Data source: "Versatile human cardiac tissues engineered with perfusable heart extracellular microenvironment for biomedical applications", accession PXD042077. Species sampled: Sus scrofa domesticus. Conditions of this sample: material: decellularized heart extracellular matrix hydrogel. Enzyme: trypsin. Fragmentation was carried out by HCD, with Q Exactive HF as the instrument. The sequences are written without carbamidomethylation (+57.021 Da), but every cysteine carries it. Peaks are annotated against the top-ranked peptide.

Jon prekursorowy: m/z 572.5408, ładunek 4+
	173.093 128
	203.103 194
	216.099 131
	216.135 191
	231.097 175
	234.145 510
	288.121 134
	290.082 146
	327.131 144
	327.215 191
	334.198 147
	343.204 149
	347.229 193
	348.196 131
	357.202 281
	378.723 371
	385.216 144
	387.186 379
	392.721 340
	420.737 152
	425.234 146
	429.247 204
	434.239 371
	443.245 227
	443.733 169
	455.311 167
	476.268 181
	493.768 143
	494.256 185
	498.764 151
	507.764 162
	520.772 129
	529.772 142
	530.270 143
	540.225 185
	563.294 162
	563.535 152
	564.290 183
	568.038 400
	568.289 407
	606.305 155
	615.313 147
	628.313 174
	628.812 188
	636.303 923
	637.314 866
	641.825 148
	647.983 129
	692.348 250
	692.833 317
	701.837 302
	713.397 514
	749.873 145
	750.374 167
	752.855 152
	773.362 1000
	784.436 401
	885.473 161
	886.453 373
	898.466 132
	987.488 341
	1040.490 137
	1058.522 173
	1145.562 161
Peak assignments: [(234.15, "y2 +SK"), (347.23, "y3 +L"), (476.27, "y4 +E"), (636.30, "y5 +C"), (773.36, "y6 +H"), (387.19, "y6++"), (886.45, "y7 +L"), (443.73, "y7++"), (987.49, "y8 +T"), (494.26, "y8++"), (1058.52, "y9 +A"), (529.77, "y9++"), (1145.56, "y10 +S"), (637.31, "y12++ +GA"), (701.84, "y13++ +E"), (327.22, "b3 +GLR"), (455.31, "b4 +K"), (713.40, "b6 +EE"), (357.20, "b6++"), (784.44, "b7 +A"), (392.72, "b7++"), (885.47, "b8 +T"), (443.25, "b8++"), (507.76, "b9++ +E"), (615.31, "b12++ +GAS"), (216.14, "y2-H2O"), (520.77, "y9-H2O++"), (628.31, "y12-H2O++"), (348.20, "b6-H2O++"), (434.24, "b8-H2O++"), (498.76, "b9-H2O++"), (606.31, "b12-H2O++"), (641.83, "b13-H2O++"), (692.35, "b14-H2O++"), (692.83, "b14-NH3++"), (568.04, "p-H2O++++"), (568.29, "p-NH3++++"), (173.09, "internal AT"), (203.10, "internal TE-CO"), (216.10, "internal GAS"), (231.10, "internal TE"), (288.12, "internal TEG"), (290.08, "internal CE"), (540.23, "internal LHCE"), (530.27, "y9++ 13C"), (628.81, "y12-H2O++ 13C")]
Ranking:
1. GLRKEEATEGASATLHCELSK (confidence 99%)
Modified residues: only the fixed ones
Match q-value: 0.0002
Measured neutral mass: 2286.134 Da
Residues the ladder does not order: G1-R3, G10-A11, S20-K21